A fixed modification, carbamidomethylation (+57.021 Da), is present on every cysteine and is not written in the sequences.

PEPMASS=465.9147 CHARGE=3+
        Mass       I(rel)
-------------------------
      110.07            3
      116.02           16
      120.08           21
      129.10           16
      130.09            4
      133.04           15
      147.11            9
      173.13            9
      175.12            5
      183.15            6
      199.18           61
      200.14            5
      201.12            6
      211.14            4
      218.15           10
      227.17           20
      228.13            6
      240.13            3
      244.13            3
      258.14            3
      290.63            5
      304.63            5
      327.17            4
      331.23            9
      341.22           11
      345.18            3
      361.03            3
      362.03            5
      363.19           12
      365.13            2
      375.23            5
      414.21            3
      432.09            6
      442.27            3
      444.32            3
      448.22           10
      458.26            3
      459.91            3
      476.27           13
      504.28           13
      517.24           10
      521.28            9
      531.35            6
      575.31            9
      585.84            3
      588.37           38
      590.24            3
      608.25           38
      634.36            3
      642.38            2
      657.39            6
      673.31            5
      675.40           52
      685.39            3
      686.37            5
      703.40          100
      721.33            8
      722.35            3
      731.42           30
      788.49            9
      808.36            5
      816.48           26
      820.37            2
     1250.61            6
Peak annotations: 147.11 y1 | 218.15 y2 | 331.23 y3 | 444.32 y4 | 531.35 y5 | 588.37 y6 | 675.40 y7 | 788.49 y8 | 244.13 b2 | 448.22 b4 | 608.25 b5 | 304.63 b5^2+ | 721.33 b6 | 808.36 b7 | 129.10 y1-H2O | 130.09 y1-NH3 | 200.14 y2-H2O | 201.12 y2-NH3 | 657.39 y7-H2O | 1250.61 y12-NH3 | 590.24 b5-H2O | 459.91 parent-H2O^3+ | 240.13 int LSG-H2O | 258.14 int LSG | 345.18 int LSGS | 365.13 int GFC | 120.08 imm(F) | 133.04 imm(C(cam))
Best match: KDGFCLSGSILAK
Confidence: 0.99
Elemental formula: C61H102N16O19S
Calculated mass: 1394.7228 Da
Cleavages seen: 10 of 12
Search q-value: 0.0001
Source protein: Oxysterol-binding protein-related protein 8 (OSBPL8, Q9BZF1)
Residues: 527-539
Neutral mass: 1394.722 Da
Stretches of unproven order: K1-D2, G3-F4

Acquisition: Source organism: Homo sapiens. Recorded for this sample: strain: HCT116; material: cells; treatment: DSP crosslinking; extract: immunoprecipitation, on-bead tryptic digest. Peptides were produced with trypsin as the protease. Note that the instrument was Q Exactive Plus. Where isotope peaks gave a fragment's charge, it was converted to its singly charged m/z.